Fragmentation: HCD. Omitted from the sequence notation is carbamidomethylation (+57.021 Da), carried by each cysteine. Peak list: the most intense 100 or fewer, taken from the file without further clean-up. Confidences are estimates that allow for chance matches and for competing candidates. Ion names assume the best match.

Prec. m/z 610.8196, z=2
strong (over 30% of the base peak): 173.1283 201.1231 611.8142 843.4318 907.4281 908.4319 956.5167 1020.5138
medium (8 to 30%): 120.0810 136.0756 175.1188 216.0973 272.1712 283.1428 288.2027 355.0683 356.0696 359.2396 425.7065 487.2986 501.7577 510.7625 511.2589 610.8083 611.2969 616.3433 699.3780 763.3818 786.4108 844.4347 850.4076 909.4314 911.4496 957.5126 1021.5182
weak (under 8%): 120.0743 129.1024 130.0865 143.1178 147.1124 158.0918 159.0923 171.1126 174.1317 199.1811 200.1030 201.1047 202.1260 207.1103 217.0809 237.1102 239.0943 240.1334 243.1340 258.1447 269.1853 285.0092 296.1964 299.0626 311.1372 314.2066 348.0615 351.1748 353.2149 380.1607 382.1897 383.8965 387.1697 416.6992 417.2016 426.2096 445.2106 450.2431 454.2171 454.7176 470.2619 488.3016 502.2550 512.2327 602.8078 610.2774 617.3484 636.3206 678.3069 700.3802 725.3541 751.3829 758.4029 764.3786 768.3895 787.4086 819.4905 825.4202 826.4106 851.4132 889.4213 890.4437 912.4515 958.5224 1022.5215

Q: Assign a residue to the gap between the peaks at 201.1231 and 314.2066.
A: The residue matching the gap of 113.0835 is leucine or isoleucine (L/I), residue mass 113.0841.

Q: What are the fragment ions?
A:
- int(LG-CO), 143.1178
- y1-NH3, 158.0918
- int(LG), 171.1126
- a2, 173.1283
- a2 M+1, 174.1317
- y1, 175.1188
- int(QA), 200.1030
- b2, 201.1231
- b2 M+1, 202.1260
- int(LGS-H2O), 240.1334
- int(LGS), 258.1447
- y2, 288.2027
- b3-H2O, 296.1964
- b3, 314.2066
- b4-H2O, 353.2149
- y3, 359.2396
- y6++, 382.1897
- y7-H2O++, 416.6992
- y7-H2O++ M+1, 417.2016
- y7++, 425.7065
- y7++ M+1, 426.2096
- y8-H2O++, 445.2106
- y8++, 454.2171
- y8++ M+1, 454.7176
- y4, 487.2986
- y4 M+1, 488.3016
- y9-H2O++, 501.7577
- y9-H2O++ M+1, 502.2550
- y9++, 510.7625
- y5, 616.3433
- y5 M+1, 617.3484
- y6-CH4SO, 699.3780
- y6-CH4SO M+1, 700.3802
- y6, 763.3818
- y6 M+1, 764.3786
- y7-CH4SO, 786.4108
- y7-CH4SO M+1, 787.4086
- y8-CH4SO, 843.4318
- y8-CH4SO M+1, 844.4347
- y7, 850.4076
- y7 M+1, 851.4132
- y8-H2O, 889.4213
- y8, 907.4281
- y8 M+1, 908.4319
- y8 M+2, 909.4314
- y9-CH4SO, 956.5167
- y9-CH4SO M+1, 957.5126
- y9-CH4SO M+2, 958.5224
- y9, 1020.5138
- y9 M+1, 1021.5182
- y9 M+2, 1022.5215

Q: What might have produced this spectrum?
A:
* SLLGSM[Oxidation]EQALR (almost certain, 99%)

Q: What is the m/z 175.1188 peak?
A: It is y1 at m/z 175.1188: the last residue (R), charge 1+.